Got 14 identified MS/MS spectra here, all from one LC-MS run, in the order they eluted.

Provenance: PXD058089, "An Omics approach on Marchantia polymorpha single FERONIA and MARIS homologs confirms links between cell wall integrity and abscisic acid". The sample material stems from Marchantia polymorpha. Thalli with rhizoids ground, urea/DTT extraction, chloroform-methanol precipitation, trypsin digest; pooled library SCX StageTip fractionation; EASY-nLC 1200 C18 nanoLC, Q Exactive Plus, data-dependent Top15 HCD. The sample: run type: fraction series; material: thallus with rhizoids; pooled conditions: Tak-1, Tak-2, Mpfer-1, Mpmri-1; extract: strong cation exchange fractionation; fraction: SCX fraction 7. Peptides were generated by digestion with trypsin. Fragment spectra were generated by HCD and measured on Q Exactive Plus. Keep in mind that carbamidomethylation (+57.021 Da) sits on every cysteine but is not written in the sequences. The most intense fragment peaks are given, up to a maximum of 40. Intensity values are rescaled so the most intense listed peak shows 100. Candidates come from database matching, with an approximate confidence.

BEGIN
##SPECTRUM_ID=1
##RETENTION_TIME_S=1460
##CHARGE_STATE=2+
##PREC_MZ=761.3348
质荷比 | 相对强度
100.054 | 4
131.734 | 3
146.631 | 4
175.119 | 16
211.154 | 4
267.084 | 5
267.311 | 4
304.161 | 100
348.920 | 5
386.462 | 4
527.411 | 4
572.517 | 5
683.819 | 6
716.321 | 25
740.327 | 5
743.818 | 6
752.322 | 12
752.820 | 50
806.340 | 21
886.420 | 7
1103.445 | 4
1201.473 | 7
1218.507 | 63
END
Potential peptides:
* RVSEEDVAGCDER, probability 90%
Neutral mass: 1520.655 Da
Peak annotations:
175.12 y_1
304.16 y_2
716.32 b_6
752.32 parent-H2O(2+)
752.82 parent-NH3(2+)
806.34 y_7
886.42 b_8
1201.47 b_11-NH3
1218.51 b_11

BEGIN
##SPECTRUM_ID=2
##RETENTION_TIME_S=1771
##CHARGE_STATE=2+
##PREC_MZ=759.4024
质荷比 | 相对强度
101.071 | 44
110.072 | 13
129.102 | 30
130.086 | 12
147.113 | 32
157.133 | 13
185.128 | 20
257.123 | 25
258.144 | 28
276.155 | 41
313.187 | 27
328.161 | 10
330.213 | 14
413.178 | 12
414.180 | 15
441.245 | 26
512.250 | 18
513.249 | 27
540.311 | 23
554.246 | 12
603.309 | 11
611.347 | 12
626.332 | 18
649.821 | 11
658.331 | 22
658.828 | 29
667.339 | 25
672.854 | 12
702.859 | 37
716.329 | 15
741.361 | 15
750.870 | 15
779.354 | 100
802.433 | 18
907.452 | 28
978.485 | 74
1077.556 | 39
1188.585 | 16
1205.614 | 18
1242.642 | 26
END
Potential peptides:
* LAQQVAKPQYDEK, probability 99%
Neutral mass: 1516.790 Da
Peak annotations:
101.07 imm. Q
129.10 y_1-H2O
130.09 y_1-NH3
147.11 y_1
157.13 a_2
185.13 b_2
257.12 internal QQ
258.14 y_2-H2O
276.16 y_2
313.19 b_3
328.16 internal AQQ
441.25 b_4
540.31 b_5
554.25 y_4
603.31 y_10(2+)
611.35 b_6
658.33 y_11-H2O(2+)
658.83 y_11-NH3(2+)
667.34 y_11(2+)
702.86 y_12(2+)
779.35 y_6
907.45 y_7
978.49 y_8
1077.56 y_9
1188.59 y_10-NH3
1205.61 y_10
1242.64 b_11

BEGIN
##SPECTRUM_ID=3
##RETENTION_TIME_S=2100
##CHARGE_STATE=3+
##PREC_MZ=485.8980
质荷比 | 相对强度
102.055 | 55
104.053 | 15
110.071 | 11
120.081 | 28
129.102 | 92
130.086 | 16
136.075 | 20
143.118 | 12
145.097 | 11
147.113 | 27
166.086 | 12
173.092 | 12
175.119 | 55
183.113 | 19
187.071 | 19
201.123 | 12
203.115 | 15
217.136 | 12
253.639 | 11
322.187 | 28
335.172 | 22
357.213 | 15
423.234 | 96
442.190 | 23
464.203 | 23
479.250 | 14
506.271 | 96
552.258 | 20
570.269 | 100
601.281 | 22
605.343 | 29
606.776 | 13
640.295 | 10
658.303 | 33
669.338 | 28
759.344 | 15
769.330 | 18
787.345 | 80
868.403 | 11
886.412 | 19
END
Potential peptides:
* KVEEDGEVM[Oxidation]TFR, probability 99%
Neutral mass: 1454.672 Da
Peak annotations:
102.06 imm. E
104.05 imm. M
120.08 imm. F
175.12 y_1
187.07 internal GE
203.12 y_3-H2O(2+)
322.19 y_2
335.17 y_5(2+)
357.21 b_3
423.23 y_3
506.27 y_4-CH4SO
552.26 y_4-H2O
570.27 y_4
601.28 b_5
605.34 y_5-CH4SO
640.30 b_6-H2O
658.30 b_6
669.34 y_5
769.33 b_7-H2O
787.35 b_7
868.40 b_8-H2O
886.41 b_8

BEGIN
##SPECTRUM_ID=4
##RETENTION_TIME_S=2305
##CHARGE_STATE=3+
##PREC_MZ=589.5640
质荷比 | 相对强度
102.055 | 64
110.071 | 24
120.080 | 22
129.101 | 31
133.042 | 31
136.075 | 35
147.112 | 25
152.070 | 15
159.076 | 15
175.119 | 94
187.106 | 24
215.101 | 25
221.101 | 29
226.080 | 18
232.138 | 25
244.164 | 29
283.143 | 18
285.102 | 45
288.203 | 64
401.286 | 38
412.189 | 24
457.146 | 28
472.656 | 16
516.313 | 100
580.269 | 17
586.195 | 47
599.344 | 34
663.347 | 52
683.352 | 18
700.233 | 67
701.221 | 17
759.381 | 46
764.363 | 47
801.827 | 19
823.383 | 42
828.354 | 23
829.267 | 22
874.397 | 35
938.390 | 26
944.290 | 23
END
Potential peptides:
* M[Oxidation]HGDENEDCM[Oxidation]DLLR, probability 99%
Neutral mass: 1765.670 Da
Peak annotations:
102.06 imm. E
110.07 imm. H
133.04 imm. C(cam)
175.12 y_1
221.10 b_2-CH4SO
285.10 b_2
288.20 y_2
401.29 y_3
412.19 y_6(2+)
457.15 b_4
472.66 b_8(2+)
516.31 y_4
586.20 b_5
663.35 y_5
700.23 b_6
759.38 y_6-CH4SO
801.83 y_13-NH3(2+)
823.38 y_6
829.27 b_7
938.39 y_7
944.29 b_8

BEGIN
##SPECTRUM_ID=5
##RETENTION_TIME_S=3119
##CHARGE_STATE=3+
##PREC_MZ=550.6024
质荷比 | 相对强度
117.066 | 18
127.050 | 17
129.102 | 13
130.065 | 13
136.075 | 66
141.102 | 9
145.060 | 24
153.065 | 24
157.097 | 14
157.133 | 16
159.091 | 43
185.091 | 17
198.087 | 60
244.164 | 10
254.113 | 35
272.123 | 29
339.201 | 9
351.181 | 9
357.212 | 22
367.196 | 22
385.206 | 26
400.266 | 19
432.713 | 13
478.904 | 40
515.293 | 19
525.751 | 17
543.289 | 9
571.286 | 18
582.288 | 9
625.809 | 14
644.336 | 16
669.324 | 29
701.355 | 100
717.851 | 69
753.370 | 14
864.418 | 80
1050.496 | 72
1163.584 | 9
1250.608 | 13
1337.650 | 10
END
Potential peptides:
* GSAPSSIWYGEDRPK, probability 99%
Neutral mass: 1648.785 Da
Peak annotations:
117.07 a_2
127.05 b_2-H2O
129.10 y_1-H2O
136.08 imm. Y
145.06 b_2
157.10 internal PS-CO
159.09 imm. W
185.09 internal PS
198.09 b_3-H2O
244.16 y_2
254.11 internal PSS-H2O
272.12 internal PSS
351.18 y_6(2+)
385.21 internal PSSI
400.27 y_3
432.71 y_7(2+)
478.90 y_12(3+)
515.29 y_4
525.75 y_8(2+)
571.29 internal PSSIW
582.29 y_9(2+)
625.81 y_10(2+)
644.34 y_5
669.32 y_11(2+)
701.36 y_6
717.85 y_12(2+)
753.37 y_13(2+)
864.42 y_7
1050.50 y_8
1163.58 y_9
1250.61 y_10
1337.65 y_11

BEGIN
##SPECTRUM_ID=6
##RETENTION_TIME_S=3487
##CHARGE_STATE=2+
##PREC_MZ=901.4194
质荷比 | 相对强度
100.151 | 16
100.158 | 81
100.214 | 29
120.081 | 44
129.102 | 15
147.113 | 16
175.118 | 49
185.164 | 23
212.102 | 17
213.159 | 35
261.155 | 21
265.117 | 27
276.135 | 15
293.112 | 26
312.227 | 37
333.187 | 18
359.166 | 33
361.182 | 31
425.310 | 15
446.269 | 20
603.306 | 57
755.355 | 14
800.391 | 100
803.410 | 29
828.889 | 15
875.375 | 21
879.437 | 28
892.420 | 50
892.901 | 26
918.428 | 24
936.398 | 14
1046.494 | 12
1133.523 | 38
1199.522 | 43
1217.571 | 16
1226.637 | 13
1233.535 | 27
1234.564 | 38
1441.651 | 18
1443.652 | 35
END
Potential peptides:
* SDRPLPAESMDLEGER, probability 90%
Neutral mass: 1800.824 Da
Peak annotations:
175.12 y_1
359.17 b_3
361.18 y_3
603.31 y_5
800.39 y_14(2+)
892.42 parent-H2O(2+)
892.90 parent-NH3(2+)
936.40 y_8
1199.52 b_11
1233.54 y_11
1441.65 b_13
1443.65 y_13

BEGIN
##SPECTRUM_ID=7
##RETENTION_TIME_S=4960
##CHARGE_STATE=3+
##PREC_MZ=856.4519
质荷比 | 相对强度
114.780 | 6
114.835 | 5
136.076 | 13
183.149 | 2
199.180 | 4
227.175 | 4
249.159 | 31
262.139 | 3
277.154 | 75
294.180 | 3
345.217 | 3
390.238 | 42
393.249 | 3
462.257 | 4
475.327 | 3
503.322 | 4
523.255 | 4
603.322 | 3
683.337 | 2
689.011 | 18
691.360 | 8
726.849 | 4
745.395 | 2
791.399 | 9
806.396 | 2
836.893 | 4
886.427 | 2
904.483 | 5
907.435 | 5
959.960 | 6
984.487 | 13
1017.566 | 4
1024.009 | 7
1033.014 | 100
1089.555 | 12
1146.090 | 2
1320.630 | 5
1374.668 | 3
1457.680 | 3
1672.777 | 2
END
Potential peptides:
* LYILPPVVNTHGNEITDTQSLDK, probability 99%
Neutral mass: 2566.334 Da
Peak annotations:
136.08 imm. Y
199.18 internal IL-CO
227.18 internal IL
249.16 a_2
262.14 y_2
277.15 b_2
294.18 internal PPV
390.24 b_3
393.25 internal PPVV
462.26 y_4
475.33 a_4
503.32 b_4
691.36 y_6
806.40 y_7
836.89 y_15(2+)
886.43 y_16(2+)
907.44 y_8
984.49 y_18(2+)
1024.01 y_19-H2O(2+)
1033.01 y_19(2+)
1089.56 y_20(2+)
1146.09 y_21(2+)
1320.63 y_12
1457.68 y_13
1672.78 y_15

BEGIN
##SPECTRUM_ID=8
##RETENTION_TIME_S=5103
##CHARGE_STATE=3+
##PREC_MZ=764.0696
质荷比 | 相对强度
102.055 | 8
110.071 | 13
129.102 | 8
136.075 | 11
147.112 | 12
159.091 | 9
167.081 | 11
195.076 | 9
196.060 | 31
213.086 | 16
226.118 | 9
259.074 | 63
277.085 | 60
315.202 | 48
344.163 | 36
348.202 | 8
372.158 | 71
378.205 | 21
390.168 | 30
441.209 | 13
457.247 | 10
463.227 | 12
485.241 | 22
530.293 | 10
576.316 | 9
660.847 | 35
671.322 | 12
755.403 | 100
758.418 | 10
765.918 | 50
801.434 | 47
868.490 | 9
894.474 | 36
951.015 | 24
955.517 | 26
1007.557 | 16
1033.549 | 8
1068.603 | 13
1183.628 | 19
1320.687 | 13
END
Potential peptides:
* EM[Oxidation]ILWAPIHDISIPQSQPAK, probability 99%
Neutral mass: 2289.187 Da
Peak annotations:
102.06 a_1
110.07 imm. H
129.10 y_1-H2O
147.11 y_1
159.09 imm. W
213.09 b_2-CH4SO
226.12 internal PQ
259.07 b_2-H2O
277.09 b_2
315.20 y_3
348.20 internal PIH
372.16 b_3-H2O
378.21 y_7(2+)
390.17 b_3
441.21 internal PQSQ
463.23 internal PIHD
485.24 b_4-H2O
530.29 y_5
576.32 internal PIHDI
660.85 y_12(2+)
671.32 b_5-H2O
755.40 y_7
765.92 y_14(2+)
801.43 y_15(2+)
868.49 y_8
894.47 y_16(2+)
951.02 y_17(2+)
955.52 y_9
1007.56 y_18(2+)
1068.60 y_10
1183.63 y_11
1320.69 y_12

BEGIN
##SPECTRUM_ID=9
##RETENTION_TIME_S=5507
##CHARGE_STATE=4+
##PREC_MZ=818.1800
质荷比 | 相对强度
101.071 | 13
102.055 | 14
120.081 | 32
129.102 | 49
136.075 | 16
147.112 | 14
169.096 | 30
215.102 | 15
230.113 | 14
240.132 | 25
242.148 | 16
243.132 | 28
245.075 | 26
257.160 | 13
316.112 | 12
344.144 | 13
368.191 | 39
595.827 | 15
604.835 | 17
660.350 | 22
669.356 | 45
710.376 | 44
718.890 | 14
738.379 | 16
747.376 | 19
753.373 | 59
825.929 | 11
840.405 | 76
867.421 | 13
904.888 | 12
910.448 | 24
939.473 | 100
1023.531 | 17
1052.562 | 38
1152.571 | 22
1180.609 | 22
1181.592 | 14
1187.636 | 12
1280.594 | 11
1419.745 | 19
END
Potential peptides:
* QTIKPPPIAFDEVVDEAPAAQIVSPFSTSSK, probability 90%
Neutral mass: 3268.691 Da
Peak annotations:
101.07 a_1
102.06 imm. E
120.08 imm. F
129.10 y_1-H2O
147.11 y_1
169.10 internal AP
215.10 internal VD
230.11 b_2
240.13 internal APA
242.15 internal QI
245.08 internal DE
316.11 internal DEA
344.14 internal DEV
368.19 internal PAAQ
595.83 b_11-H2O(2+)
604.84 b_11(2+)
660.35 b_12-H2O(2+)
669.36 b_12(2+)
710.38 y_14(2+)
718.89 b_13(2+)
753.37 y_7
825.93 b_15(2+)
840.41 y_8
939.47 y_9
1052.56 y_10
1180.61 y_11
1419.75 y_14

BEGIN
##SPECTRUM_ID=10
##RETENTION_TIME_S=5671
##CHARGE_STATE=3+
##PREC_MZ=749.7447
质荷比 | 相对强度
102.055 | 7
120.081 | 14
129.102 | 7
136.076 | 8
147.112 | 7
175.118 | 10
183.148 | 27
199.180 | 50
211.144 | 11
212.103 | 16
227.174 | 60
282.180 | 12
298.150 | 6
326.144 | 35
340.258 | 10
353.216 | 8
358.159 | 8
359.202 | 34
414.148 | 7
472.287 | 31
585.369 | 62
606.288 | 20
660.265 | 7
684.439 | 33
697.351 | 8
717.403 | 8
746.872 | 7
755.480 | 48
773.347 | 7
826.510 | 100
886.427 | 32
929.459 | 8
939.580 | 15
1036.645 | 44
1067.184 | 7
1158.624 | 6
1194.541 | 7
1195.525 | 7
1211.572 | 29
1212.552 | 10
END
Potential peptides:
* LIIDEGGGMPNNPIAAVILPSR, probability 99%
Neutral mass: 2246.212 Da
Peak annotations:
102.06 imm. E
175.12 y_1
183.15 internal PI-CO
199.18 a_2
211.14 internal PI
212.10 internal PN
227.17 b_2
282.18 internal PIA
326.14 internal PNN
340.26 b_3
353.22 internal PIAA
358.16 internal IDE
359.20 y_3
472.29 y_4
585.37 y_5
684.44 y_6
755.48 y_7
826.51 y_8
886.43 b_9
1036.65 y_10
1194.54 b_12-NH3
1211.57 b_12

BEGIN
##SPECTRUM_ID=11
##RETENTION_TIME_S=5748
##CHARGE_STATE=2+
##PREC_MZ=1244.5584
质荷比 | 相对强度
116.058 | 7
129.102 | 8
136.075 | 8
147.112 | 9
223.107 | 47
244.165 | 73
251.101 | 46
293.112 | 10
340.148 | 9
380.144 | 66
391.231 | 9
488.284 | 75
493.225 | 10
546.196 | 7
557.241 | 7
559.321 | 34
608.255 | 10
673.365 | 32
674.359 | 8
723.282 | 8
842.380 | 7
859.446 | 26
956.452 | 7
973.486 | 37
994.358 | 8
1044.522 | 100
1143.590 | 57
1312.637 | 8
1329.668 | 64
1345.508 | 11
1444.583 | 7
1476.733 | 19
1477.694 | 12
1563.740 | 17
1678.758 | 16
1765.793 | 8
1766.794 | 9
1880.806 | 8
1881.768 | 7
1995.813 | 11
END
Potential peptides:
* SYELDDSDSFWVANWNAPFPK, probability 99%
Neutral mass: 2487.102 Da
Peak annotations:
129.10 y_1-H2O
136.08 imm. Y
147.11 y_1
223.11 a_2
244.17 y_2
251.10 b_2
293.11 internal YE
380.14 b_3
391.23 y_3
488.28 y_4
493.23 b_4
559.32 y_5
608.26 b_5
673.37 y_6
723.28 b_6
859.45 y_7
956.45 y_8-NH3
973.49 y_8
994.36 b_9-H2O
1044.52 y_9
1143.59 y_10
1312.64 y_11-NH3
1329.67 y_11
1345.51 b_11
1444.58 b_12
1476.73 y_12

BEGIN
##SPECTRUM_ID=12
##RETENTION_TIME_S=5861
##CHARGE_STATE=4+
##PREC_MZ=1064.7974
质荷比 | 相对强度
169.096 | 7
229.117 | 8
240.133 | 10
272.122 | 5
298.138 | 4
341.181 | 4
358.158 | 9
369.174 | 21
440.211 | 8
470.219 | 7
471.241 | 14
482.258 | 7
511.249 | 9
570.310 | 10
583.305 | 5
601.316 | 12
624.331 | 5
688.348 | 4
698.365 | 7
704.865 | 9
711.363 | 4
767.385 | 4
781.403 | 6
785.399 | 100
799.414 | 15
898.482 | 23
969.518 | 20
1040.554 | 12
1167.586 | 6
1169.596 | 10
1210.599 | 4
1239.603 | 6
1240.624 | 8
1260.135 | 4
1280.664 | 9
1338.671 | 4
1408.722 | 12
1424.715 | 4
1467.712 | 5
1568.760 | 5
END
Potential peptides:
* VEELVQTPEAAIPEAVEEKVEEVVETPAAEAAIPSPVEEK, probability 90%
Neutral mass: 4255.160 Da
Peak annotations:
169.10 internal PA
229.12 b_2
240.13 internal PAA
272.12 internal EAA
298.14 internal PEA
341.18 internal TPAA
358.16 b_3
369.17 internal PEAA
440.21 internal PAAEA
471.24 b_4
482.26 internal PEAAI
511.25 internal PAAEAA
570.31 b_5
583.31 y_5-H2O
601.32 y_5
688.35 y_6
698.37 b_6
704.87 y_14(2+)
767.39 y_7-H2O
781.40 b_7-H2O
785.40 y_7
799.41 b_7
898.48 y_8
969.52 y_9
1040.55 y_10
1167.59 b_11
1169.60 y_11
1210.60 b_22(2+)
1240.62 y_12
1260.14 b_23(2+)
1280.66 b_12
1408.72 y_14
1424.72 b_26(2+)

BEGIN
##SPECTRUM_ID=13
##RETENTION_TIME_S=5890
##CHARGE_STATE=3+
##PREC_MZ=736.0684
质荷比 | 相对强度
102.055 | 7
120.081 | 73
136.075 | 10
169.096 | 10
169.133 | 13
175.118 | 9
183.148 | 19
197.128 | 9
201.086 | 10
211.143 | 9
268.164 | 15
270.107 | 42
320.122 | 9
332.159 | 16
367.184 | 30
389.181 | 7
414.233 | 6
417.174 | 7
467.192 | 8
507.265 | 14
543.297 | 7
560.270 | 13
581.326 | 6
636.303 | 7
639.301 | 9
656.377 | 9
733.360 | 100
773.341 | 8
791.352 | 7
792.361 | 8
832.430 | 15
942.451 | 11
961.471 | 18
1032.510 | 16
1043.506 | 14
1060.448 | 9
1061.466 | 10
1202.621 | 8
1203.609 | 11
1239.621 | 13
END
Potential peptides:
* LGIQMLPITPVTGFVFTDEK, probability 90%
Neutral mass: 2205.183 Da
Peak annotations:
102.06 imm. E
120.08 imm. F
543.30 b_5
639.30 y_5
656.38 b_6
942.45 y_8
1043.51 y_9
1239.62 y_11

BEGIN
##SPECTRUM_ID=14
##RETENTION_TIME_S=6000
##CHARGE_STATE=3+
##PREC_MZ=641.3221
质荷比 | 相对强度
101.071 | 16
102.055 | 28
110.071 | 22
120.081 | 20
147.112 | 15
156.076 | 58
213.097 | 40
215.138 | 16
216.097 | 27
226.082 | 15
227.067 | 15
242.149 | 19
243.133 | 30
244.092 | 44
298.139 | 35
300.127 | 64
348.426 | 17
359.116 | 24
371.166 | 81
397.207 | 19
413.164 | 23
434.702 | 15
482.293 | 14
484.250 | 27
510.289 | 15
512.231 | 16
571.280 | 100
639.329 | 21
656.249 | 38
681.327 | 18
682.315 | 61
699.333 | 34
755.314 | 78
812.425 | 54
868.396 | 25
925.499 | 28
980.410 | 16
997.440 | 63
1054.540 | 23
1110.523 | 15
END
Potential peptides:
* NEDPEAVLEIIQSIASGH, probability 99%
Neutral mass: 1920.944 Da
Peak annotations:
101.07 imm. Q
102.06 imm. E
110.07 imm. H
156.08 y_1
213.10 y_2
215.14 internal LE-CO
216.10 a_2
226.08 b_2-H2O
227.07 b_2-NH3
242.15 internal IQ
243.13 internal LE
244.09 b_2
298.14 internal PEA
300.13 y_3
359.12 b_3
371.17 y_4
397.21 internal PEAV
413.16 internal DPEA
484.25 y_5
510.29 internal PEAVL
571.28 y_6
639.33 internal PEAVLE
656.25 b_6
681.33 y_7-H2O
682.32 y_7-NH3
699.33 y_7
755.31 b_7
812.43 y_8
868.40 b_8
925.50 y_9
980.41 b_9-NH3
997.44 b_9
1054.54 y_10
1110.52 b_10